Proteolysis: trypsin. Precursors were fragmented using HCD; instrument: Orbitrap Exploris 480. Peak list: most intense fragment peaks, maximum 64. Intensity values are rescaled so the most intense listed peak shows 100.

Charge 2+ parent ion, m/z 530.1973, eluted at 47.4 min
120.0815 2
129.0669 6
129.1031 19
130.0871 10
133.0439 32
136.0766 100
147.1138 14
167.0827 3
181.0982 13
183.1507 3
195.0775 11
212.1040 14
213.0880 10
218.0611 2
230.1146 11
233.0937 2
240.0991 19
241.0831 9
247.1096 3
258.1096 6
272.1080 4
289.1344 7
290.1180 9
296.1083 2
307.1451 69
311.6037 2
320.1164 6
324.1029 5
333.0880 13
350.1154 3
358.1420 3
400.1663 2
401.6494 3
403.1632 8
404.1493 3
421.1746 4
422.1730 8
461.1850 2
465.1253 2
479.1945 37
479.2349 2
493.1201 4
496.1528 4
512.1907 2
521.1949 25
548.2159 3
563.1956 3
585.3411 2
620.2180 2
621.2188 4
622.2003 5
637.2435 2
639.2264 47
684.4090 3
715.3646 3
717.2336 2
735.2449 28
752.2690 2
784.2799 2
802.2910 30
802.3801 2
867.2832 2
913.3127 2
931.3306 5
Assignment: QEYC[Carbamidomethyl]GDC[Carbamidomethyl]K [confident]
Mods: carbamidomethylation on C4 and carbamidomethylation on C7
Share of listed intensity explained: 84%
Bond coverage: 7 of 7
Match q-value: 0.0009
Neutral mass: 1058.380 Da
Cleavage: one end was not made by the enzyme
Residues whose order the peaks leave open: none
What each peak is:
147.1138 → y1
307.1451 → y2
422.1730 → y3
479.1945 → y4
240.0991 → y4++
639.2264 → y5
320.1164 → y5++
802.2910 → y6
401.6494 → y6++
931.3306 → y7
258.1096 → b2
421.1746 → b3
129.1031 → y1-H2O
130.0871 → y1-NH3
289.1344 → y2-H2O
290.1180 → y2-NH3
461.1850 → y4-H2O
621.2188 → y5-H2O
622.2003 → y5-NH3
311.6037 → y5-NH3++
784.2799 → y6-H2O
241.0831 → b2-NH3
403.1632 → b3-H2O
404.1493 → b3-NH3
563.1956 → b4-H2O
620.2180 → b5-H2O
735.2449 → b6-H2O
230.1146 → a2
521.1949 → precursor-H2O++
218.0611 → int(C[Carbamidomethyl]G)
296.1083 → int(YC[Carbamidomethyl]-CO)
324.1029 → int(YC[Carbamidomethyl])
333.0880 → int(C[Carbamidomethyl]GD)
493.1201 → int(C[Carbamidomethyl]GDC[Carbamidomethyl])
496.1528 → int(YC[Carbamidomethyl]GD)
133.0439 → imm. C(cam)
136.0766 → imm. Y